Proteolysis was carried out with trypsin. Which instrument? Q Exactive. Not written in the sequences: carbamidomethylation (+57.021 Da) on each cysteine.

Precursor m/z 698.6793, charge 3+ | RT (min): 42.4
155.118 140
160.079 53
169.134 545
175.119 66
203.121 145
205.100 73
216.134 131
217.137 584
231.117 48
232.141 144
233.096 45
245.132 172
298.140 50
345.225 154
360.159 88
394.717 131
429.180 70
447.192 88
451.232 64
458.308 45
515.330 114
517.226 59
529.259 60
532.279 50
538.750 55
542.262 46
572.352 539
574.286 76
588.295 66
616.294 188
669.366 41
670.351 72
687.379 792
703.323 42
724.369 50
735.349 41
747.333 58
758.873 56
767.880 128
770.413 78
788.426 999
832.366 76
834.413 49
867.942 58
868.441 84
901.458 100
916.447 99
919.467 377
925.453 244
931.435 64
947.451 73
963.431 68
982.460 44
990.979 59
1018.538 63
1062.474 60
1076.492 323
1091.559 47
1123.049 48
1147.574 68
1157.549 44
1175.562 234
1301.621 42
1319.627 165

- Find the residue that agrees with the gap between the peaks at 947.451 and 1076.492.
  That is a gap of 129.041, so it matches glutamate (E) (residue mass 129.043).

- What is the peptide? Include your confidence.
  * LMDSISKGDEVMTN(+0.98)GGLIGR - 0.99

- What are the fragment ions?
  y8 (788.43), y7 (687.38), a2 (217.14), y6 (572.35), y9 (919.47), b10 (1076.49), y18++ (925.45), b11 (1175.56), b2 (245.13), y13 (1319.63), y3 (345.23), internal VM-CO (203.12), y2 (232.14), internal SK (216.13), y8++ (394.72), y15++ (767.88), y5 (515.33), y9-H2O (901.46), y18-H2O++ (916.45), b3 (360.16), b4 (447.19), y17++ M+1 (868.44), y8-H2O (770.41), internal MT-CO (205.10), b9 (947.45), y7-NH3 (670.35), b4-H2O (429.18), y11 (1147.57), y1 (175.12), y9-H2O++ (451.23), y10 (1018.54), y19++ (990.98), y17++ (867.94), y15-H2O++ (758.87), b10++ (538.75), y14++ (724.37), internal VM (231.12), b5-H2O (542.26), internal MT (233.10), y4 (458.31), y19-NH3++ (982.46), b11-H2O (1157.55), y13-H2O (1301.62)

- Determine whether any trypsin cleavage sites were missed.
  Yes, 1: after K7.

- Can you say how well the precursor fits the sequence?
  We calculate m/z 698.6784, so the error is +1.3 ppm.

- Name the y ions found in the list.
  y1, y2, y3, y4, y5, y6, y7, y8, y9, y10, y11, y13, y14, y15, y17, y18 and y19.